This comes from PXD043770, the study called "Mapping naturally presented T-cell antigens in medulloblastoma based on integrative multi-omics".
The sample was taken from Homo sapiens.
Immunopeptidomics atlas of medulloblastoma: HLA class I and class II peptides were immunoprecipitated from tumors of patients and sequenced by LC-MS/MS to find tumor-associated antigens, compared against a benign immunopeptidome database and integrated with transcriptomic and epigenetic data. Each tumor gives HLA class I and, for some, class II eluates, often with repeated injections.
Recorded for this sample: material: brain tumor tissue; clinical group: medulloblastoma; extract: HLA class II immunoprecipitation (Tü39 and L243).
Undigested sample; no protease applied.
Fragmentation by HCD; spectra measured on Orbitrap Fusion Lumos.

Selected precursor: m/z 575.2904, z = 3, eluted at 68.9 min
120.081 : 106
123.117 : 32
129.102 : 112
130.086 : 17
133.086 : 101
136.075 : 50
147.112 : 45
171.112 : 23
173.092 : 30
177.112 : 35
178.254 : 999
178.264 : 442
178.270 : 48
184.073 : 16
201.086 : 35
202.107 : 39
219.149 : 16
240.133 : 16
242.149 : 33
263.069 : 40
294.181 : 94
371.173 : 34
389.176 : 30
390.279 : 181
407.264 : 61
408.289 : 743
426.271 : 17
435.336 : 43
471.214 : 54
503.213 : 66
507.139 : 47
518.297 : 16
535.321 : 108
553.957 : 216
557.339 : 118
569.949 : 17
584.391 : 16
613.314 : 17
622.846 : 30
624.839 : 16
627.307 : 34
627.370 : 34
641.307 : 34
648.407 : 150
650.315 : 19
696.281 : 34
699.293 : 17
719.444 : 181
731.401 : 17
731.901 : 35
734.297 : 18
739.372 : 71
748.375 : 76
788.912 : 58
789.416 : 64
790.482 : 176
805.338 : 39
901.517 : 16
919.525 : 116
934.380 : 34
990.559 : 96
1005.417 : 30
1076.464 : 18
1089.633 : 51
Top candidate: M[+15.9949]DDEKVAEAALQIFK
Match confidence: very strong
PTMs: oxidation on M1
Elemental formula: C75H122N18O26S
Calculated mass: 1722.8498 Da
From protein: Sister chromatid cohesion protein PDS5 homolog B (PDS5B, Q9NTI5)
Taxon: Homo sapiens
Neutral mass: 1722.849 Da
Order not shown by the fragments: D3-E4
Fragment assignments:
120.081 : 106 [imm F]
123.117 : 32 [?]
129.102 : 112 [y1-H2O]
130.086 : 17 [y1-NH3]
133.086 : 101 [?]
136.075 : 50 [?]
147.112 : 45 [y1]
171.112 : 23 [?]
173.092 : 30 [?]
177.112 : 35 [?]
178.254 : 999 [?]
178.264 : 442 [?]
178.270 : 48 [?]
184.073 : 16 [?]
201.086 : 35 [?]
202.107 : 39 [?]
219.149 : 16 [?]
240.133 : 16 [?]
242.149 : 33 [?]
263.069 : 40 [b2]
294.181 : 94 [y2]
371.173 : 34 [?]
389.176 : 30 [?]
390.279 : 181 [?]
407.264 : 61 [y3]
408.289 : 743 [?]
426.271 : 17 [int. ALQI]
435.336 : 43 [?]
471.214 : 54 [?]
503.213 : 66 [b9++]
507.139 : 47 [b4]
518.297 : 16 [y4-NH3]
535.321 : 108 [y4]
553.957 : 216 [precursor-CH4SO+++]
557.339 : 118 [?]
569.949 : 17 [?]
584.391 : 16 [?]
613.314 : 17 [?]
622.846 : 30 [?]
624.839 : 16 [?]
627.307 : 34 [?]
627.370 : 34 [?]
641.307 : 34 [?]
648.407 : 150 [y5]
650.315 : 19 [?]
696.281 : 34 [?]
699.293 : 17 [?]
719.444 : 181 [y6]
731.401 : 17 [y13++]
731.901 : 35 [?]
734.297 : 18 [b6]
739.372 : 71 [?]
748.375 : 76 [?]
788.912 : 58 [y14++]
789.416 : 64 [y14++ isotope]
790.482 : 176 [y7]
805.338 : 39 [b7]
901.517 : 16 [y8-H2O]
919.525 : 116 [y8]
934.380 : 34 [b8]
990.559 : 96 [y9]
1005.417 : 30 [b9]
1076.464 : 18 [b10]
1089.633 : 51 [y10]